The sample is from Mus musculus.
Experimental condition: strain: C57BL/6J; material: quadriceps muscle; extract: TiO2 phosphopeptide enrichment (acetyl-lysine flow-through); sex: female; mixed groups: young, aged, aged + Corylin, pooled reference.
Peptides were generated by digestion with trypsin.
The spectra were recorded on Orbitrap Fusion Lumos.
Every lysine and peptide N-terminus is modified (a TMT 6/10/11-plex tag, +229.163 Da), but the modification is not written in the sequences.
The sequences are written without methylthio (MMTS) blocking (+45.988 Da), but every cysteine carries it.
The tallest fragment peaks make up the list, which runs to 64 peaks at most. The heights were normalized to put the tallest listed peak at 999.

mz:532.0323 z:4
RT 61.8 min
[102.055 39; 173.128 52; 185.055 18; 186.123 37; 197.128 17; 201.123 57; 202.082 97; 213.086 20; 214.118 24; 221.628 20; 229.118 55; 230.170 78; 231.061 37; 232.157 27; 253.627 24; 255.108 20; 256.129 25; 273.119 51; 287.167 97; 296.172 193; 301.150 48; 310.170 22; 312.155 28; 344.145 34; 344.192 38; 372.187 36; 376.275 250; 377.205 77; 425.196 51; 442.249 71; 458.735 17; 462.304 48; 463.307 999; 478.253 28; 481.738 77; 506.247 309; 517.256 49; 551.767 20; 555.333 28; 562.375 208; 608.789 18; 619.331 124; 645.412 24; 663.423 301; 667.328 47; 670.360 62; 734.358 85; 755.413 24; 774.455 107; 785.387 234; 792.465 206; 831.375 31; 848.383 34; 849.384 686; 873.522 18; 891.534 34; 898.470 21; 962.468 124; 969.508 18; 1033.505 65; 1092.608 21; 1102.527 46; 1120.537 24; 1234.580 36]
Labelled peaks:
376.275 → y1 +K
463.307 → y2 +S
232.157 → y2^2
562.375 → y3 +V
663.423 → y4 +T
792.465 → y5 +E
891.534 → y6 +V
1092.608 → y8 +SN
377.205 → b1 +M(+15.99)
506.247 → b2 +E
619.331 → b3 +I
734.358 → b4 +D
849.384 → b5 +D
962.468 → b6 +L
1033.505 → b7 +A
1120.537 → b8 +S
1234.580 → b9 +N
645.412 → y4-18
774.455 → y5-18
873.522 → y6-18
442.249 → b2-64
555.333 → b3-64
670.360 → b4-64
785.387 → b5-64
831.375 → b5-18
898.470 → b6-64
969.508 → b7-64
1102.527 → b8-18
478.253 → a2
173.128 → internal-TV-28
186.123 → internal-NV-28
201.123 → internal-TV
202.082 → internal-SN
214.118 → internal-NV
229.118 → internal-ID
231.061 → internal-DD
255.108 → internal-ASN-18
273.119 → internal-ASN
301.150 → internal-SNV
344.145 → internal-IDD
372.187 → internal-ASNV
102.055 → imm. E
230.170 → cleaved tag
Possible peptides:
  M(+15.99)EIDDLASNVETVSK | 99%
Calculated mass: 2124.1026 Da
Matched intensity: 85%
Cleavages seen: 14 of 14
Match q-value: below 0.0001
Protein match: Myosin-2 (Myh2, G3UW82)
Position in protein: 1233-1247
Protein's organism: Mus musculus
Stretches of unproven order: none